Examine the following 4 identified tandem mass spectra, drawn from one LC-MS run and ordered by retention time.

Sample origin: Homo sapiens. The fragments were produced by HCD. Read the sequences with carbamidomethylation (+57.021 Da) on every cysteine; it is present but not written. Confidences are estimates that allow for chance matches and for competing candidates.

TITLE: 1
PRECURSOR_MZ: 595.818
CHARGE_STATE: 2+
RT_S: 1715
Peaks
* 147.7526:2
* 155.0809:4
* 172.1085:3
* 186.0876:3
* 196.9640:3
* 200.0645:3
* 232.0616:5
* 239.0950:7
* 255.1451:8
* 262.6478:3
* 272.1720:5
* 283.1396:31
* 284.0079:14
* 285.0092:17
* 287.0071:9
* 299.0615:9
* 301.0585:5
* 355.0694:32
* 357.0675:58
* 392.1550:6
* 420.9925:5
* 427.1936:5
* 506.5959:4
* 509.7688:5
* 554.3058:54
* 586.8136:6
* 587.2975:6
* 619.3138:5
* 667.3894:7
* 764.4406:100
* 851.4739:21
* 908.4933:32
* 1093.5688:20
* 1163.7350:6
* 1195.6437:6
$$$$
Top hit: PGQGSPLPGQPR, 0.99
Modified residues: none
Theoretical neutral mass: 1189.6204 Da
Intensity explained: 60%
Matched peaks: y2 (272.1720), y5 (554.3058), y6 (667.3894), y7 (764.4406), y8 (851.4739), y9 (908.4933), y11 (1093.5688), b2 (155.0809), b3 (283.1396), b5 (427.1936), b7-H2O (619.3138), a3 (255.1451), p-H2O++ (586.8136), p-NH3++ (587.2975), int(GQ) (186.0876)

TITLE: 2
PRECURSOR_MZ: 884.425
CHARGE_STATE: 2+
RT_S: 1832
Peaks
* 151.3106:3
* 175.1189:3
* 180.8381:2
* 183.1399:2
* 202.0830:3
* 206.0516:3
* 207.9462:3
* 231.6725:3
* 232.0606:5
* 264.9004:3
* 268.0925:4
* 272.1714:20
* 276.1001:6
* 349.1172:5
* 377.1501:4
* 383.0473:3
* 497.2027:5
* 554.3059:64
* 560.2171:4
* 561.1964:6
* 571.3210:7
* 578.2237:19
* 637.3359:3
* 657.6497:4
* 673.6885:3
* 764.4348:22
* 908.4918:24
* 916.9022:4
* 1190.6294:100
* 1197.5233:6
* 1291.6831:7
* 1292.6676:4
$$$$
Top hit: SNM[+15.9949]QTPGQGSPLPGQPR, 0.99
Modified residues: oxidation on M3
Theoretical neutral mass: 1766.8370 Da
Intensity explained: 84%
Matched peaks: y1 (175.1189), y2 (272.1714), y5 (554.3059), y7 (764.4348), y9 (908.4918), y12 (1190.6294), y13 (1291.6831), b2 (202.0830), b3 (349.1172), b5 (578.2237), y13-H2O++ (637.3359), b5-H2O (560.2171), b5-NH3 (561.1964), b12-NH3 (1197.5233), int(M[+15.9949]Q) (276.1001), int(M[+15.9949]QT) (377.1501)

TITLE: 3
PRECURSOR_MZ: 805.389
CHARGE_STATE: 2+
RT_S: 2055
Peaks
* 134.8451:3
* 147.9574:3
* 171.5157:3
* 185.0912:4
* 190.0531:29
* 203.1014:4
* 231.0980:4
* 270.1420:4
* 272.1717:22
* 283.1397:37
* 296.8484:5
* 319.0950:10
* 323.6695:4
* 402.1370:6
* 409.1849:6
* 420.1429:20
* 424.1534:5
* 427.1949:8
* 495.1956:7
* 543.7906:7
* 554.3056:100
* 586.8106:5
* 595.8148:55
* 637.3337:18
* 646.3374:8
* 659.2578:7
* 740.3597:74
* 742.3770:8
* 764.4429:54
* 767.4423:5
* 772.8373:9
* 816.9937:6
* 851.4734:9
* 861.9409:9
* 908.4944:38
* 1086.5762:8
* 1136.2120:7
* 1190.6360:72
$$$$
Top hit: [+43.0058]-M[+15.9949]QTPGQGSPLPGQPR, 0.99
Modified residues: carbamylation on the N-terminus and oxidation on M1
Theoretical neutral mass: 1608.7678 Da
Intensity explained: 63%
Matched peaks: y2 (272.1717), y5 (554.3056), y7 (764.4429), y8 (851.4734), y9 (908.4944), y12 (1190.6360), y12++ (595.8148), y13++ (646.3374), y12-H2O++ (586.8106), y13-H2O++ (637.3337), int(SP) (185.0912), int(PGQ) (283.1397), int(PGQGS) (427.1949)

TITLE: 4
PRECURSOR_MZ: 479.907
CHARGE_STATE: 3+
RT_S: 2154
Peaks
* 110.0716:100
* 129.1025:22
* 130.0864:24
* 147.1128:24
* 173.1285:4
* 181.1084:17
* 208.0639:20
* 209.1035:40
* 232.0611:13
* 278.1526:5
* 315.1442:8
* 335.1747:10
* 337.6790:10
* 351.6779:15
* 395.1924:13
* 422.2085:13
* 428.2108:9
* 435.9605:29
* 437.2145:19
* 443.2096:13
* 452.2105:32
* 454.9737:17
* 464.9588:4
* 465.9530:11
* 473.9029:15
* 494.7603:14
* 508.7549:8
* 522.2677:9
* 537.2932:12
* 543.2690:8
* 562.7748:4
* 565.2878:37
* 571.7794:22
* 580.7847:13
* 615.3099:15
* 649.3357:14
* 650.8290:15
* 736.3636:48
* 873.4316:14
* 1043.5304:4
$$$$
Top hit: HAWGLHSNISGMK, 0.99
Modified residues: none
Theoretical neutral mass: 1436.6983 Da
Intensity explained: 83%
Matched peaks: y1 (147.1128), y2 (278.1526), y3 (335.1747), y4 (422.2085), y6 (649.3357), y7 (736.3636), y8 (873.4316), y8++ (437.2145), y10 (1043.5304), y10++ (522.2677), y11++ (615.3099), y12++ (650.8290), b2 (209.1035), b4 (452.2105), b5 (565.2878), b6++ (351.6779), b7++ (395.1924), b9++ (508.7549), b11++ (580.7847), y1-H2O (129.1025), y1-NH3 (130.0864), y8-H2O++ (428.2108), b8-H2O++ (443.2096), b10-H2O++ (543.2690), b11-H2O++ (571.7794), a2 (181.1084), a5 (537.2932), p-H2O+++ (473.9029), int(AWG) (315.1442), imm. H (110.0716)